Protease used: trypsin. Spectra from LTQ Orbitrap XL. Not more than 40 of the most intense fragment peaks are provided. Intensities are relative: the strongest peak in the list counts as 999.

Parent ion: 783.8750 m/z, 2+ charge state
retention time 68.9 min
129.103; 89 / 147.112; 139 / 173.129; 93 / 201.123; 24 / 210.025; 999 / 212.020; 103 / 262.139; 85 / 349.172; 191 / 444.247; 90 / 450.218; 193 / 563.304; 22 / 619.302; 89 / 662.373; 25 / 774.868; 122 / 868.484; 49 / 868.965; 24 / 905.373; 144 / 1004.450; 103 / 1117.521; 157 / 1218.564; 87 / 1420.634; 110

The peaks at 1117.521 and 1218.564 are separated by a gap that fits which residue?
Observed 101.043, residue mass 101.048, matched to threonine (T).

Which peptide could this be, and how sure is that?
SLESGRC(cam)DVLTSDK [confident]

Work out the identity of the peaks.
  129.10 y1-18
  147.11 y1
  173.13 a2
  201.12 b2
  262.14 y2
  349.17 y3
  450.22 y4
  563.30 y5
  619.30 y11^2
  662.37 y6
  774.87 precursor-18^2
  905.37 b8
  1004.45 b9
  1117.52 b10
  1218.56 b11
  1420.63 b13

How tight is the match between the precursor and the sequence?
The calculated value is m/z 783.8750, and the resulting error is -0.1 ppm.

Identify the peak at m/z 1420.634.
Identity of m/z 1420.634: b13 - the first 13 residues (SLESGRCDVLTSD), charge 1+.

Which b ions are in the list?
b2, b8, b9, b10, b11 and b13.

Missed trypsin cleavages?
1, namely after R6.